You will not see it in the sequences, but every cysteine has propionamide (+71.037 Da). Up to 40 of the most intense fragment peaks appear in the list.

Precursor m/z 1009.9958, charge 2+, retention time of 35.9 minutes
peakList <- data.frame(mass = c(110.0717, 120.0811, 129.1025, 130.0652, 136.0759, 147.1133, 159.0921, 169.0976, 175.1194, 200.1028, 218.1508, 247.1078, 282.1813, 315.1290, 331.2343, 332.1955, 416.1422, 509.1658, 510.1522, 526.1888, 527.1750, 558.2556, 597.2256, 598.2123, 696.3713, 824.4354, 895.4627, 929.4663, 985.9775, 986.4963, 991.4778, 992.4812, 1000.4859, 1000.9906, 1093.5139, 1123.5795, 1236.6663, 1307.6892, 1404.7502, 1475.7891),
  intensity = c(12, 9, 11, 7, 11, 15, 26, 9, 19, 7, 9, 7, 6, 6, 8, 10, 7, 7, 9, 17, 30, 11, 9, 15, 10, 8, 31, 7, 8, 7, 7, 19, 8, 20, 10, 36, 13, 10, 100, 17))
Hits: {"QADNDAPAIIDAQGSLTYR": "firm"}
Formula: C85H135N25O32; Calculated monoisotopic mass: 2017.9705 Da; Bond coverage: 11 of 18; Residues whose order the peaks leave open: Q1-A2, N4-D5, I10-D11, G14-Y18
Fragment assignments:
136.0759  imm(Y)
169.0976  internal AP
175.1194  y1
200.1028  b2
282.1813  internal PAI
315.1290  b3
416.1422  internal ADND
526.1888  b5-H2O
527.1750  b5-NH3
597.2256  b6-H2O
598.2123  b6-NH3
696.3713  y6
824.4354  y7
895.4627  y8
991.4778  b10-H2O
992.4812  b10-NH3
1000.9906  precursor-H2O²⁺
1123.5795  y10
1236.6663  y11
1307.6892  y12
1404.7502  y13
1475.7891  y14

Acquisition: The peptides come from proteins digested with trypsin. Mass spectrometer: Q Exactive.